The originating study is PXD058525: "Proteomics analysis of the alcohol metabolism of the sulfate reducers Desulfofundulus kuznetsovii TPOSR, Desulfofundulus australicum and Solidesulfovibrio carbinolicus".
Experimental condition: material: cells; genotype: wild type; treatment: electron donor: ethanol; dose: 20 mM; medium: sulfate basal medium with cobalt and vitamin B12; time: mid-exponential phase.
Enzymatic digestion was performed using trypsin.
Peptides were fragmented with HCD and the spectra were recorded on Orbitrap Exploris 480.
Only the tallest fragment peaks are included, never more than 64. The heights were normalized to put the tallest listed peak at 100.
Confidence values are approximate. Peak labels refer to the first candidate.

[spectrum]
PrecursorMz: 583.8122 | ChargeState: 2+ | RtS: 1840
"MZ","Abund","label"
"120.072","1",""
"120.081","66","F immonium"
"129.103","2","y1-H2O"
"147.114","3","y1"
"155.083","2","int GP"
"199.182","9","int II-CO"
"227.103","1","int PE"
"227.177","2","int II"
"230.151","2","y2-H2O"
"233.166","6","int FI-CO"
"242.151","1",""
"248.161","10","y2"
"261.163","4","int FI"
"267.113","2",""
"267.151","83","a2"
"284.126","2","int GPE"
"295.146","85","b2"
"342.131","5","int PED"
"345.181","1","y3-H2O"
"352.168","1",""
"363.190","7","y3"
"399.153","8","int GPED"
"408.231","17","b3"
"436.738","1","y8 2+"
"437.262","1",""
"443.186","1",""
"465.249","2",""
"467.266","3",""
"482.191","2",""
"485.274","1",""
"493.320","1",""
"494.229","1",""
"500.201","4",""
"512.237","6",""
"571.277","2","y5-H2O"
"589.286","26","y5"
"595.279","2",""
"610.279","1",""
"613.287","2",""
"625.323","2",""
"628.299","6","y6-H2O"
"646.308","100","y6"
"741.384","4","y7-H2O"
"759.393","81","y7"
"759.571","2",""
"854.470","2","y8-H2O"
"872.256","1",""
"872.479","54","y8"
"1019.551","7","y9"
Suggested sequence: FFIIGPEDTK [very high, 99%]
Monoisotopic mass: 1165.6019 Da; Precursor mass error: +6.8 ppm; Intensity explained: 94%; Bond coverage: 8 of 9; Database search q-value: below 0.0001; Neutral mass: 1165.610 Da; Residues whose order the peaks leave open: P6-E7